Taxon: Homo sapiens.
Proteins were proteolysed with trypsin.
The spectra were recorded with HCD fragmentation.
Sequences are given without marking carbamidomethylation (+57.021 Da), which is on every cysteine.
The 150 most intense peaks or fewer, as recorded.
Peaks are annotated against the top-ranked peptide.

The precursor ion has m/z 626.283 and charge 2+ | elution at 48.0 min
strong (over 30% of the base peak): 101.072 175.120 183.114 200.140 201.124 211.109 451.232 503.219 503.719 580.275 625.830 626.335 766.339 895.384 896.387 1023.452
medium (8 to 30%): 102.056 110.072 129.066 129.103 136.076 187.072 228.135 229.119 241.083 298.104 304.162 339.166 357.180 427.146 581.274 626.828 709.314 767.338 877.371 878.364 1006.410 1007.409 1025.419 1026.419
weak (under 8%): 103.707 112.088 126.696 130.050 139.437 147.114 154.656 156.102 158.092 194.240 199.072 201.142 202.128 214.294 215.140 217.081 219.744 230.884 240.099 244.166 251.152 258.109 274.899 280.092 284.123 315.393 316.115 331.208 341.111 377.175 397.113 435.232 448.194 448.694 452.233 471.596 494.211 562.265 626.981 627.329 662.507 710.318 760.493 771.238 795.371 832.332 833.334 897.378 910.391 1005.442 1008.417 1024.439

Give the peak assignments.
| m/z | ion |
|---|---|
| 175.120 | y1 |
| 304.162 | y2 |
| 451.232 | y3 |
| 580.275 | y4 |
| 709.314 | y5 |
| 766.339 | y6 |
| 895.384 | y7 |
| 448.194 | y7 2+ |
| 229.119 | b2 |
| 357.180 | b3 |
| 158.092 | y1-NH3 |
| 562.265 | y4-H2O |
| 877.371 | y7-H2O |
| 1006.410 | y8-NH3 |
| 503.219 | y8-H2O 2+ |
| 211.109 | b2-H2O |
| 339.166 | b3-H2O |
| 102.056 | a1 |
| 201.124 | a2 |
| 187.072 | Q[Deamidated]G internal |
| 200.140 | VQ-CO internal |
| 228.135 | VQ internal |
| 258.109 | QQ[Deamidated] internal |
| 298.104 | Q[Deamidated]GE-H2O internal |
| 316.115 | Q[Deamidated]GE internal |
| 101.072 | imm(Q) |
| 112.088 | imm(R-NH3) |
| 201.142 | VQ-CO internal M+1 |
| 202.128 | a2 M+1 |
| 448.694 | y7 2+ M+1 |
| 452.233 | y3 M+1 |
| 503.719 | y8-H2O 2+ M+1 |
| 581.274 | y4 M+1 |
| 710.318 | y5 M+1 |
| 767.338 | y6 M+1 |
| 896.387 | y7 M+1 |
| 1007.409 | y8-NH3 M+1 |
| 1008.417 | y8-NH3 M+2 |

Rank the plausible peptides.
EVQQ[Deamidated]GEEFER
Estimated confidence: very strong

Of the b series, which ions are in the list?
b2 and b3.